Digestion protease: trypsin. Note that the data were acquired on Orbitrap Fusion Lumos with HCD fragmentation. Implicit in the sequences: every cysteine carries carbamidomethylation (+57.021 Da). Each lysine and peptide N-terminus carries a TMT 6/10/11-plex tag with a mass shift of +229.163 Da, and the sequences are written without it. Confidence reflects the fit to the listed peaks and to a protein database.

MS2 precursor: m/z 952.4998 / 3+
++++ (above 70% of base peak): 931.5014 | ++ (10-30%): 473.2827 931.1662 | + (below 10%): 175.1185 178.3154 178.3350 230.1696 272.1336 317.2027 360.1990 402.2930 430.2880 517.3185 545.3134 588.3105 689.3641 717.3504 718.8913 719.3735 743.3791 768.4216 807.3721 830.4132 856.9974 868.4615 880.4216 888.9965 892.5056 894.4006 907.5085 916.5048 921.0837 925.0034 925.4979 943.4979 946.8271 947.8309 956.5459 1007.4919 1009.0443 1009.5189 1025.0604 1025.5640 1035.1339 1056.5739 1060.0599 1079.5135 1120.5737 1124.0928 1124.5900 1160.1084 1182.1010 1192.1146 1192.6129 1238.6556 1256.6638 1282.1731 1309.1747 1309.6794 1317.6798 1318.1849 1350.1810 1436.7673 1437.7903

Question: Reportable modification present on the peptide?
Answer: Yes, the peptide carries oxidation on M4.

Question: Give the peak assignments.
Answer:
- 175.1185: y(1)
- 360.1990: y(3)
- 473.2827: y(4)
- 588.3105: y(5)
- 717.3504: y(6)
- 880.4216: y(7)
- 1079.5135: y(9)
- 1436.7673: y(10)
- 718.8913: y(10)^2
- 768.4216: y(11)^2
- 868.4615: y(13)^2
- 925.0034: y(14)^2
- 1025.0604: y(16)^2
- 317.2027: b(1)
- 430.2880: b(2)
- 545.3134: b(3)
- 807.3721: b(5)
- 894.4006: b(6)
- 1007.4919: b(7)
- 1120.5737: b(8)
- 888.9965: b(12)^2
- 1192.1146: b(17)^2
- 272.1336: y(2)-NH3
- 743.3791: b(5)-CH4SO
- 830.4132: b(6)-CH4SO
- 943.4979: b(7)-CH4SO
- 1056.5739: b(8)-CH4SO
- 1256.6638: b(10)-CH4SO
- 402.2930: a(2)
- 517.3185: a(3)
- 931.1662: precursor-CH4SO^3
- 946.8271: precursor-NH3^3
- 230.1696: intact tag
- 1025.5640: y(16)^2 isotope
- 1192.6129: b(17)^2 isotope

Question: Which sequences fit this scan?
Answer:
1. SLDM(ox)DSIIAEVKAQYEDIANR [very strong]

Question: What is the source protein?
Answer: Keratin, type II cytoskeletal 8 (KRT8, P05787), residues 253 to 273.